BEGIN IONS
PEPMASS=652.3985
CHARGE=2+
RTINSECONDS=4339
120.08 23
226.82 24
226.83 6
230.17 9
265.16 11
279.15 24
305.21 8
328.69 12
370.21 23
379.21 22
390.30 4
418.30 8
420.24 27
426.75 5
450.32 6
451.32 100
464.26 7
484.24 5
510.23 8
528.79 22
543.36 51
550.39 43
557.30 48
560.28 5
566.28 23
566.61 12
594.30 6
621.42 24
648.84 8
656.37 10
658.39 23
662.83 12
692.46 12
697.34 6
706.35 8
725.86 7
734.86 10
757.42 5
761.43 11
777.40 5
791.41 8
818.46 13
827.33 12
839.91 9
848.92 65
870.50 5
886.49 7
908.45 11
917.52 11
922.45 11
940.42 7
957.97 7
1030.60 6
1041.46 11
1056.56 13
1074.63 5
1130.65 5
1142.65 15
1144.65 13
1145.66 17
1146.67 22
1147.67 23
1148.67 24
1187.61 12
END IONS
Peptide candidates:
1. [TMTpro]-ILDDGVLVR (prob. 90%)
Elemental formula: C52[13C]7H103N13[15N]2O17 | Calculated monoisotopic mass: 1302.7832 Da | Error: -0.6 ppm | Intensity explained: 14% | Protein match: Cation transport ATPase, E1-E2 family (Bd2609, Q6MK07) | Position in protein: 394-402 | Order not shown by the fragments: L2-D3, V8-R9
Annotation: intact tag = 305.21, a1 = 390.30, b1 = 418.30, y5 = 543.36, y6 = 658.39, b4 = 761.43, b5 = 818.46, y8 = 886.49, b6 = 917.52, b7 = 1030.60

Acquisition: Species of origin: Bdellovibrio bacteriovorus HD100. Conditions of this sample: strain: HD100 and K-12 MG1655; material: cell pellet; genotype: wild type; medium: Ca/HEPES buffer. Protein cleavage by trypsin. Run on Orbitrap Fusion Lumos.